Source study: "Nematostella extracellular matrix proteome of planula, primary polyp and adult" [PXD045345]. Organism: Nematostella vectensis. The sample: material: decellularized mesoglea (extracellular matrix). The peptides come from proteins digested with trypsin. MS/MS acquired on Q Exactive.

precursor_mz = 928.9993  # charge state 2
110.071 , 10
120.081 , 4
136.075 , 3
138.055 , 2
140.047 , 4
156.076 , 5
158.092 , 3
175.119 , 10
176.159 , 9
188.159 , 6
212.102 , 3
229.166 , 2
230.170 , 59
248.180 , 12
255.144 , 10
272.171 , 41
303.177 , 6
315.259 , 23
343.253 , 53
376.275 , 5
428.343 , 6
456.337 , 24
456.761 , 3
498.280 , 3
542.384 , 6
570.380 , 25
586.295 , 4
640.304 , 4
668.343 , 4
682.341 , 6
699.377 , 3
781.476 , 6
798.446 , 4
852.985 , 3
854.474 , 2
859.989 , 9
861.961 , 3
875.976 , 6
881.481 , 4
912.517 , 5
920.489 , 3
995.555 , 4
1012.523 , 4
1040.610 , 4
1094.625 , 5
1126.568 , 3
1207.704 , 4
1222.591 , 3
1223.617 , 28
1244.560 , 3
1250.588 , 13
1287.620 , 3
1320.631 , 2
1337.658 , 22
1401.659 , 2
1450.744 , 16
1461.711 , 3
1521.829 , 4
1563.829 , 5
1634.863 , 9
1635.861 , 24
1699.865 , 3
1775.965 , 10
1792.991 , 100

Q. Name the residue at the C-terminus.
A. Arginine, symbol R.

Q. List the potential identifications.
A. [TMT6plex]-LINPNMM[Oxidation]VLGQEPR (prob. 98%)

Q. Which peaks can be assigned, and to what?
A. 158.092 y1-NH3+; 175.119 y1+; 230.170 tag ion; 255.144 y2-NH3+; 272.171 y2+; 315.259 a1+; 343.253 b1+; 428.343 a2+; 456.337 b2+; 542.384 a3+; 570.380 b3+; 586.295 y5+; 699.377 y6+; 781.476 b5+; 798.446 y7+; 881.481 y8-CH4SO+; 912.517 b6+; 920.489 p-NH3++; 995.555 b7-CH4SO+; 1012.523 y9-CH4SO+; 1094.625 b8-CH4SO+; 1126.568 y10-CH4SO+; 1207.704 b9-CH4SO+; 1223.617 y11-CH4SO+; 1287.620 y11+; 1337.658 y12-CH4SO+; 1401.659 y12+; 1450.744 y13-CH4SO+; 1521.829 b12-CH4SO+

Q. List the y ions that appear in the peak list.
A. y1, y2, y5, y6, y7, y11 and y12.

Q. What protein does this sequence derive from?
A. 26S proteasome non-ATPase regulatory subunit 14 (NEMVEDRAFT_v1g239961, A7RQF7), residues 163 to 176.